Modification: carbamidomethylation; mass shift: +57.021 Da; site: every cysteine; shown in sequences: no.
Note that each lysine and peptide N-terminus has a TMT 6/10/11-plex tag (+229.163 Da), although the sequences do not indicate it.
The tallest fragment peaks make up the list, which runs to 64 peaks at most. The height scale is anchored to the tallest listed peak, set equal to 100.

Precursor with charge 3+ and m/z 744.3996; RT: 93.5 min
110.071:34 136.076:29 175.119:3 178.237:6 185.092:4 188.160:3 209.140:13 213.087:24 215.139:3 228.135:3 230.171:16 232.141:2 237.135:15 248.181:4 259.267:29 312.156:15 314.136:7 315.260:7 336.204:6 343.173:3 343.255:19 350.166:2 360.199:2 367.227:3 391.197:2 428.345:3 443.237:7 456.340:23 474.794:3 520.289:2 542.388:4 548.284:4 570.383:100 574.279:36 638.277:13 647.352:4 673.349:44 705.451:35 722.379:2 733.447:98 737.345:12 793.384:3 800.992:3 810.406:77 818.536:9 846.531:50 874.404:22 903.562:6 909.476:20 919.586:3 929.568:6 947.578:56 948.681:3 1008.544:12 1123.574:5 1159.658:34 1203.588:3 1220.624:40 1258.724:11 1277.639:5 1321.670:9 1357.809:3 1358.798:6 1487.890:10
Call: LLNYITPDVVHVMM[+15.9949]QGR, 60% or LLNYITPDVVHVM[+15.9949]MQGR, 40%
Observed mass: 2230.177 Da
Peaks accounted for for the first candidate: 570.383 [b3], 733.447 [b4], 810.406 [y7-CH4SO], 947.578 [b6], 846.531 [b5], 673.349 [y6-CH4SO], 1220.624 [y11-CH4SO], 574.279 [y5-CH4SO], 705.451 [a4], 110.071 [imm. H], 1159.658 [b8], 136.076 [imm. Y], 213.087 [internal PD], 456.340 [b2], 874.404 [y7], 909.476 [y8-CH4SO], 343.255 [b1], 230.171 [tag ion], 237.135 [internal VH], 312.156 [internal PDV], 209.140 [internal VH-CO], 638.277 [y5], 737.345 [y6], 1008.544 [y9-CH4SO], 1258.724 [b9], 818.536 [a5], 1321.670 [y12-CH4SO], 315.260 [a1], 314.136 [internal TPD], 443.237 [y4-CH4SO], 929.568 [b6-H2O], 336.204 [internal VVH], 1123.574 [y10-CH4SO], 185.092 [internal PD-CO], 542.388 [a3], 647.352 [internal PDVVHV], 548.284 [internal PDVVH], 428.345 [a2], 228.135 [internal LN], 343.173 [y3-NH3], 175.119 [y1], 919.586 [a6], 215.139 [internal IT], 360.199 [y3], 232.141 [y2], 391.197 [internal LNY]

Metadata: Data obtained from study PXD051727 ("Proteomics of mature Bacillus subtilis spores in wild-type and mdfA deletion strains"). The sample was obtained from Bacillus subtilis PY79. Recorded for this sample: strain: PY79; material: mature spores; extract: high pH reversed-phase peptide fraction; fraction: 7. The proteins had been digested by trypsin. The mass spectrometer was Orbitrap Fusion.